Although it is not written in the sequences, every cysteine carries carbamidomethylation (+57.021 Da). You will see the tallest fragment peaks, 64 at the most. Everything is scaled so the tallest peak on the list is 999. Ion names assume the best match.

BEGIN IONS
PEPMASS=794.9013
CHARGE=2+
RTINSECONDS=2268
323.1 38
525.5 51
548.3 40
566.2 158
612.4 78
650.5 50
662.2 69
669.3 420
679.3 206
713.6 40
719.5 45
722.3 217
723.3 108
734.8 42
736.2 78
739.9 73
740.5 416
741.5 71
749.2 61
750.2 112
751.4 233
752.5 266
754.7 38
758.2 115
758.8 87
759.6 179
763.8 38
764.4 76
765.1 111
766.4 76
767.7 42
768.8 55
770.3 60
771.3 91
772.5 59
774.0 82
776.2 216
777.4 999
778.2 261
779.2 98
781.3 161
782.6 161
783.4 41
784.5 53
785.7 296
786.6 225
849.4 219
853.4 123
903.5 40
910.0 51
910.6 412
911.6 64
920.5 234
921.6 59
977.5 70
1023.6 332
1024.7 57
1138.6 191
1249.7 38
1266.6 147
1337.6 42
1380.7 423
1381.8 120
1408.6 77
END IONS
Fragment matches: y5 at 612.4 | y6 at 669.3 | y7 at 740.5 | y8 at 853.4 | y9 at 910.6 | y10 at 1023.6 | y11 at 1138.6 | y12 at 1266.6 | y13 at 1380.7 | y14²⁺ at 759.6 | b3 at 323.1 | b5 at 566.2 | b6 at 679.3 | b7 at 736.2 | b8 at 849.4 | b9 at 920.5 | b10 at 977.5 | b13 at 1337.6 | b14 at 1408.6 | y7-H2O at 722.3 | y12-NH3 at 1249.7 | b5-H2O at 548.3 | b6-NH3 at 662.2 | b7-NH3 at 719.5 | b9-NH3 at 903.5 | prec-H2O²⁺ at 785.7 | y7-H2O iso1 at 723.3 | y7 iso1 at 741.5 | y9 iso1 at 911.6 | b9 iso1 at 921.6 | y10 iso1 at 1024.7 | y13 iso1 at 1381.8
Peptide call: AHNQDLGLAGSCLAR(+6.02), very high
Modifications: a heavy SILAC label on R15 | Chemical formula: C58[13C]6H107N23O22S | Calculated monoisotopic mass: 1587.7883 Da | Error: -0.2 ppm | Share of listed intensity explained: 55% | Backbone bonds with an ion: 12 of 14 | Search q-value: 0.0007 | From protein: Collagen alpha-2(IV) chain (Col4a2, P08122) | Protein positions: 1521-1535 | Neutral mass: 1587.788 Da

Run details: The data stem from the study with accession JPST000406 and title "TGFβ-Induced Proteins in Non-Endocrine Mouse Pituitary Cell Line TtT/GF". Biological source: Mus musculus. Protease: trypsin. The experiment used LTQ Orbitrap as its mass spectrometer. Fragment tolerance: 0.5 m/z.